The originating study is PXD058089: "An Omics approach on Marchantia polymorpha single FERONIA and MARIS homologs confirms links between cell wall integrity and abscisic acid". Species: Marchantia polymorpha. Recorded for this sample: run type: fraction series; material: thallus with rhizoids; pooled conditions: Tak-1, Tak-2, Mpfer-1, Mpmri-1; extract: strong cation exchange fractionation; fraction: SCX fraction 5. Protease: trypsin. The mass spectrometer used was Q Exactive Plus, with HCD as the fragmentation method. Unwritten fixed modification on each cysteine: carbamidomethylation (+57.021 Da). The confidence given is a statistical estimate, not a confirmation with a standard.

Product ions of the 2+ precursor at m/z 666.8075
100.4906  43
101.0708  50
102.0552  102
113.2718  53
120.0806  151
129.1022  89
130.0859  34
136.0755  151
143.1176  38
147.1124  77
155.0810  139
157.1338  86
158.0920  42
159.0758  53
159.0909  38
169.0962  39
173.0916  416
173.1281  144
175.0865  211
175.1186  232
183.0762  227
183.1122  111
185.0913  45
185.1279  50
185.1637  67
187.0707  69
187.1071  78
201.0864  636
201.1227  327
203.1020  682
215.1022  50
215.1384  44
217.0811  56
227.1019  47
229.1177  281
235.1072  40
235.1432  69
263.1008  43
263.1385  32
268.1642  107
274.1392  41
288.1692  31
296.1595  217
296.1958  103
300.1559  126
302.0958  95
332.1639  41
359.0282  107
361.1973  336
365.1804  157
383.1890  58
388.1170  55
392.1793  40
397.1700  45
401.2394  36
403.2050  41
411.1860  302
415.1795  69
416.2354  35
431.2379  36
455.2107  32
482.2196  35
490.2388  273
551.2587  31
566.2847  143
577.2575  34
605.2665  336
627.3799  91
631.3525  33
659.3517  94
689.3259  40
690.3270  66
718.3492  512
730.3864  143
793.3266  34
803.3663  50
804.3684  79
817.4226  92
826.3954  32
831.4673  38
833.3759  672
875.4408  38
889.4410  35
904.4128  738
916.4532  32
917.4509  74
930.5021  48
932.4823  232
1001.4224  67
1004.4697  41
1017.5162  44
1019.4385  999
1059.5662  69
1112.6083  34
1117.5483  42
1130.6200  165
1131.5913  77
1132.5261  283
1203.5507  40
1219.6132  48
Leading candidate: EALDADLDEWR (confident, 99%)
Molecular formula: C57H85N15O22; Calculated mass: 1331.5994 Da; Bond coverage: 10 of 10
Fragment assignments: 175.1186 y1, 361.1973 y2, 490.2388 y3, 605.2665 y4, 718.3492 y5, 833.3759 y6, 904.4128 y7, 1019.4385 y8, 1132.5261 y9, 1203.5507 y10, 201.0864 b2, 158.0920 y1-NH3, 1001.4224 y8-H2O, 183.0762 b2-H2O, 296.1595 b3-H2O, 411.1860 b4-H2O, 482.2196 b5-H2O, 102.0552 a1, 173.0916 a2, 157.1338 internal AL-CO, 159.0758 internal DA-CO, 185.1279 internal AL, 187.0707 internal DA, 201.1227 internal LD-CO, 229.1177 internal LD, 300.1559 internal ALD, 302.0958 internal DAD, 415.1795 internal LDAD, 159.0909 imm. W